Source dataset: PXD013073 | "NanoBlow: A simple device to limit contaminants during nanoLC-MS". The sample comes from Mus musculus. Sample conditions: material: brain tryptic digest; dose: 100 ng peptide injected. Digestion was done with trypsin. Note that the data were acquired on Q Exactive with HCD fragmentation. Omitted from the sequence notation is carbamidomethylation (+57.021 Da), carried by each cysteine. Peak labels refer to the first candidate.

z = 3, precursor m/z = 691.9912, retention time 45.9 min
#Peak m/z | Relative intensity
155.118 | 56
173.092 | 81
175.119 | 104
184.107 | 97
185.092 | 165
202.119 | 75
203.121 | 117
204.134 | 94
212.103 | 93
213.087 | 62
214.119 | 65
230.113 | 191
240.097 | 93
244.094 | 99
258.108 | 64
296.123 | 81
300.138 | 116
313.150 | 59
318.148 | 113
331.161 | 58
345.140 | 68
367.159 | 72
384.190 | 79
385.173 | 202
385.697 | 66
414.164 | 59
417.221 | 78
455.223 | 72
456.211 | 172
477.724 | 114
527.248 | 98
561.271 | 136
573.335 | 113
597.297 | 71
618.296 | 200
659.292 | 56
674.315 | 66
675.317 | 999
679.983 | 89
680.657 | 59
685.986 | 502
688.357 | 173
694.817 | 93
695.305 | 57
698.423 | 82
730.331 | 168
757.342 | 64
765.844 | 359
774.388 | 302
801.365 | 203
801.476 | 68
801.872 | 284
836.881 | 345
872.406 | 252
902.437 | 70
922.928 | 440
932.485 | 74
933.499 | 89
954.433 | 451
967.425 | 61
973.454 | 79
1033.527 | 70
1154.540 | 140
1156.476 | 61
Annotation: 675.32 = y9, 685.99 = parent-H2O+++, 922.93 = y21++, 765.84 = y17++, 836.88 = y19++, 774.39 = y10, 801.87 = y18++ isotope, 872.41 = y20++, 801.37 = y18++, 385.17 = b4-NH3, 618.30 = y8, 230.11 = b2, 456.21 = b5-NH3, 730.33 = y16++, 561.27 = y7, 175.12 = y1, 212.10 = b2-H2O, 694.82 = y15++, 173.09 = TA internal, 384.19 = b4-H2O, 973.45 = y22++, 417.22 = y5, 202.12 = a2, 455.22 = b5-H2O, 597.30 = b7-H2O, 902.44 = y11, 214.12 = AAA internal, 757.34 = y17-NH3++, 213.09 = b2-NH3, 313.15 = b3-H2O, 331.16 = b3
Assignment: QTTAAAAATFSEQVGGGSGGAGR with a sodium ion in place of a proton (+21.982 Da); the site is not settled (confidence 90%)
Species: Mus musculus